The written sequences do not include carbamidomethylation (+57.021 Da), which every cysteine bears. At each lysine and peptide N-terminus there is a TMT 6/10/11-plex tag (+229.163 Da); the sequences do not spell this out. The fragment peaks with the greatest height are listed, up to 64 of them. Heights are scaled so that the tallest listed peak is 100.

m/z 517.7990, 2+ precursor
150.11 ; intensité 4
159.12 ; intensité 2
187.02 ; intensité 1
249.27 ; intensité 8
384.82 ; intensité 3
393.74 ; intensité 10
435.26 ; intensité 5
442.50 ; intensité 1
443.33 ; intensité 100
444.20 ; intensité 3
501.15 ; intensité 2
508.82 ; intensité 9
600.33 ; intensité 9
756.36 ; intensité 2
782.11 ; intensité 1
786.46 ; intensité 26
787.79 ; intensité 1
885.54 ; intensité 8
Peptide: ASIVWVM [99%]
Mods: only the fixed ones; Chemical formula: C46[13C]4H80N9[15N]O11S; Matched intensity: 37%; Neutral mass: 1033.583 Da; Specificity: one end was not made by the enzyme; Stretches of unproven order: A1-V4
Labelled peaks:
y1: 150.11
W immonium: 159.12
y2: 249.27
y3: 435.26
p-H2O²⁺: 508.82
b4: 600.33
b5: 786.46
b6: 885.54

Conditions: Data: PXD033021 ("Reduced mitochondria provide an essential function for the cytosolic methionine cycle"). This one is from Paratrimastix pyriformis. Sample conditions: material: cells; tmt channels: differential centrifugation subcellular fractions (LOPIT). The protease used was trypsin. Instrument and fragmentation method: Orbitrap Fusion, CID. Fragments were measured at unit resolution, so match them within 0.5 m/z.